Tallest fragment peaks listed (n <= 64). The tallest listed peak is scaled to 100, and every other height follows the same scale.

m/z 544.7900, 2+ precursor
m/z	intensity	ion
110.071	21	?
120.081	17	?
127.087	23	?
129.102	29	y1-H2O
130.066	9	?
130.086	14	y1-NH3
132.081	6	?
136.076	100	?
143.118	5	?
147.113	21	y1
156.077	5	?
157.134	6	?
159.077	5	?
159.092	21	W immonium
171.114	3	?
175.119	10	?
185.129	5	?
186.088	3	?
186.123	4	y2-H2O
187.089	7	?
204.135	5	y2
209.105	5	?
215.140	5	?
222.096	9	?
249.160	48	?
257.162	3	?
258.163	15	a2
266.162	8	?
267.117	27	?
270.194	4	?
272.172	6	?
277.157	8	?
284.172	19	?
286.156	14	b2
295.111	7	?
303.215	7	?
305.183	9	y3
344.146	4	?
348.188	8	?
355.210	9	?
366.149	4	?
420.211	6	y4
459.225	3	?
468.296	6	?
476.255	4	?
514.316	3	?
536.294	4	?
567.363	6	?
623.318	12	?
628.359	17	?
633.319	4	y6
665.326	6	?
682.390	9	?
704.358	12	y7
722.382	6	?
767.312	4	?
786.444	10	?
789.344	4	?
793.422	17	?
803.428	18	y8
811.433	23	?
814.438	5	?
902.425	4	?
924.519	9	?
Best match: VWVANVDTGK
Reliability: firm, 99%
Chemical formula: C49H77N13O15; Calculated monoisotopic mass: 1087.5662 Da; Error: -0.7 ppm; Share of listed intensity explained: 24%; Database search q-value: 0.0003; Neutral mass: 1087.565 Da

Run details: The protease used was trypsin. Frag. method: HCD.